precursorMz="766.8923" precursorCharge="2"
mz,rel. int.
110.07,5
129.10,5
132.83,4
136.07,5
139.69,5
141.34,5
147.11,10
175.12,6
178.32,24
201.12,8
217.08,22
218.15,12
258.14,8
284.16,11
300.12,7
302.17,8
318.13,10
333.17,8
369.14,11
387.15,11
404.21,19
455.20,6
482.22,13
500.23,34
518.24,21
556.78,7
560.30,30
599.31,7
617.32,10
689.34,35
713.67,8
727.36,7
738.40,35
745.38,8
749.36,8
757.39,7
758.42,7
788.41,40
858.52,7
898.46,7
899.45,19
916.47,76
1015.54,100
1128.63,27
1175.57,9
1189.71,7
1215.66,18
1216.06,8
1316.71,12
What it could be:
#1 TN(+0.98)TSLVQVEGVADAK 95%
Molecular formula: C64H109N17O26
Share of listed intensity explained: 75%
Cleavages seen: 12 of 14
Observed mass: 1531.770 Da
Labelled peaks: y1-H2O 129.10; y1 147.11; y2-NH3 201.12; b2 217.08; y2 218.15; internal TSL-H2O 284.16; b3-H2O 300.12; internal TSL 302.17; b3 318.13; y3 333.17; b4-H2O 387.15; y4 404.21; b5-H2O 500.23; b5 518.24; y6 560.30; b6-H2O 599.31; b6 617.32; y7 689.34; b7-H2O 727.36; b7 745.38; y8 788.41; y9-H2O 898.46; y9-NH3 899.45; y9 916.47; y10 1015.54; y11 1128.63; y12 1215.66; y13 1316.71

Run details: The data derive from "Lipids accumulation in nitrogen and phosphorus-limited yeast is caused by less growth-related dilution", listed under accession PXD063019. Species in the dataset: Yarrowia lipolytica and Rhodotorula toruloides. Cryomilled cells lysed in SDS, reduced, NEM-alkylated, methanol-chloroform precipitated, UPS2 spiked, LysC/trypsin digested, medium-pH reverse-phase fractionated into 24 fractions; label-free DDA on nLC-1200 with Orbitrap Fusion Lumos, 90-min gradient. Conditions of this sample: strain: IFO0880; material: cells; method: label-free data-dependent acquisition, Orbitrap Fusion Lumos. Proteolysis was carried out with trypsin. Fragmentation used: HCD.